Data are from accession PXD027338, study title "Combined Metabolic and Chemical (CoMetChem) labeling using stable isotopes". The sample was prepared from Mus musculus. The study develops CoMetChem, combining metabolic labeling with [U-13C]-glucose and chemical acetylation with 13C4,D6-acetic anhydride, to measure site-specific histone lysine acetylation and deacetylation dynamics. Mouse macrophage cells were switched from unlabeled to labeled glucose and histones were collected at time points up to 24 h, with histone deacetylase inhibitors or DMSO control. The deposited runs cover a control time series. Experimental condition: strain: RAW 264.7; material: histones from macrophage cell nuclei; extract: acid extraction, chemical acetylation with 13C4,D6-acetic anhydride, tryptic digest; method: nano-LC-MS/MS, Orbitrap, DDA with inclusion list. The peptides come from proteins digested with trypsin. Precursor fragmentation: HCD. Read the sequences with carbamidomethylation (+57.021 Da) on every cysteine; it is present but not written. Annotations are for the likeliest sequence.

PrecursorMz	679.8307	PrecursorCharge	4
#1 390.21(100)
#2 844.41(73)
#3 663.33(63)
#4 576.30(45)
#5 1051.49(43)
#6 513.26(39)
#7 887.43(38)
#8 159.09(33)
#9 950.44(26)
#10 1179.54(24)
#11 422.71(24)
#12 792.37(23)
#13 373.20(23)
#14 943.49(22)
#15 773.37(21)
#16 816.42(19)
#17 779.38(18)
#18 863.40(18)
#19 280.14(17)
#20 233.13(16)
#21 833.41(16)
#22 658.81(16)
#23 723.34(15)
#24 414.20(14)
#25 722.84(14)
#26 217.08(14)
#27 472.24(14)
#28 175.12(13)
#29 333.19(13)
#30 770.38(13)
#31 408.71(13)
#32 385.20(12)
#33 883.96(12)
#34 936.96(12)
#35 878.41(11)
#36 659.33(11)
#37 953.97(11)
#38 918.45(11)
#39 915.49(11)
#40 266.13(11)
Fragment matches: {"y1": 175.12, "y3": 333.19, "y4": 390.21, "y5": 576.30, "y6": 663.33, "y7": 792.37, "y8": 863.40, "y9": 950.44, "y10": 1051.49, "y11": 1179.54, "y12²⁺": 658.81, "y14²⁺": 722.84, "y15²⁺": 779.38, "y17²⁺": 887.43, "y18²⁺": 936.96, "b3": 385.20, "b4": 513.26, "b6": 773.37, "b7": 844.41, "b7²⁺": 422.71, "b8": 943.49, "b8²⁺": 472.24, "b15²⁺": 833.41, "b16²⁺": 883.96, "y5-NH3²⁺": 280.14, "y15-H2O²⁺": 770.38, "y17-H2O²⁺": 878.41, "b7-NH3²⁺": 414.20, "b17-H2O²⁺": 918.45, "b18-H2O²⁺": 953.97, "a7": 816.42, "internal SE": 217.08, "internal HQ": 266.13, "Imm-W": 159.09, "y14²⁺+i": 723.34}
Sequences that fit:
  NNRQPYAVSELAGHQTSAESWGTGR: 0.99
Modifications: none; Calculated monoisotopic mass: 2715.2750 Da; Explained intensity: 92%; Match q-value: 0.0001; Neutral mass: 2715.294 Da